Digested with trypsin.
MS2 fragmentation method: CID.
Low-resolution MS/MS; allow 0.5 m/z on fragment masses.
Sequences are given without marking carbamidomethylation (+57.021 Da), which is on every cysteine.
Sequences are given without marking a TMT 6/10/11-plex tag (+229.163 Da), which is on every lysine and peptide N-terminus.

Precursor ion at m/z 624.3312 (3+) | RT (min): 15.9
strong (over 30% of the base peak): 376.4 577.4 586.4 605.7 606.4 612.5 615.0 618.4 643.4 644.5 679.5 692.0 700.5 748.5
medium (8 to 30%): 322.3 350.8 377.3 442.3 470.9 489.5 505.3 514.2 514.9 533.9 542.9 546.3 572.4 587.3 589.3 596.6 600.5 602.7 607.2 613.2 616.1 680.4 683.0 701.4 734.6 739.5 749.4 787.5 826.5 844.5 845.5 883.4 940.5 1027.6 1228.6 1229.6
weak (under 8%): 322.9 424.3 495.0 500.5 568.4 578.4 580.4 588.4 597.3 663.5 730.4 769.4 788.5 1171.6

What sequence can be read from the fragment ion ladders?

Neutral precursor mass: 1869.972 Da, from m/z 624.3312 at charge 3+.

y series (read from the C-terminus; start 19.018, water plus a proton):
y1 376.4: +357.4 = K(+229.16)
y2 489.5: +113.1 = L/I
y3 546.3: +56.8 = G
y4 643.4: +97.1 = P
y5 700.5: +57.1 = G
y6 787.5: +87.0 = S
y7 844.5: +57.0 = G
Subtract the last y ion from the whole peptide (MH+): 1026.5 = an open gap

The b-ion series, read from the N-terminus, with a start of 1.007 (one proton):
b2 424.3: +423.3 = a gap (could be G + H, or P + P, after taking off the terminal +229.16, in either order)
b4 568.4: +144.1 = a gap (could be G + S, in either order)
b? 769.4: +201.0 = a gap (could be N + S, in either order)
b? 883.4: +114.0 = tentatively N, or G + G
b? 940.5: +57.1 = G
b? 1171.6: +231.1 = a gap (could be A + C(+57.02), in either order)

Across the two ladders, b 940.5 to the complement of y 844.5: 87.0 = S

So far the sequence reads <gap 423.3><gap 144.1><gap 201.0><gap 114.0>GSGSGPGLK, with masses in place of the unread parts. Mass does not tell L from I, so L stands for either.

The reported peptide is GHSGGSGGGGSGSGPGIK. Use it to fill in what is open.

423.3 Da is (+229.16)-GH, whose residues add up to 423.243.
144.1 Da is SG, whose residues add up to 144.053.
201.0 Da is GSG, whose residues add up to 201.075.
114.0 Da is GG, whose residues add up to 114.043.
Peptide mass: 1869.970 Da (calculated).

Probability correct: 0.99
Assigned peaks: 322.3 [y4++], 350.8 [y5++], 376.4 [y1], 377.3 [y1 M+1], 424.3 [b2], 442.3 [b9++], 470.9 [b10++], 489.5 [y2], 495.0 [y9++], 505.3 [b11-H2O++], 514.2 [b11++ or y10-H2O++], 533.9 [b12-H2O++], 542.9 [b12++ or y11-H2O++], 546.3 [y3], 568.4 [b4], 577.4 [b13-H2O++], 580.4 [y12++], 586.4 [b13++], 597.3 [a5], 605.7 [b14-H2O++], 615.0 [b14++], 618.4 [prec-H2O+++], 643.4 [y4], 644.5 [y4 M+1], 663.5 [b15++], 683.0 [b16-H2O++], 692.0 [b16++], 700.5 [y5], 701.4 [y5 M+1], 739.5 [b17-H2O++], 748.5 [b17++], 769.4 [b7], 787.5 [y6], 788.5 [y6 M+1], 826.5 [b8 or y7-H2O], 844.5 [y7], 845.5 [y7 M+1], 883.4 [b9], 940.5 [b10], 1027.6 [b11 or y10-H2O], 1171.6 [b13], 1228.6 [b14 or y13-H2O]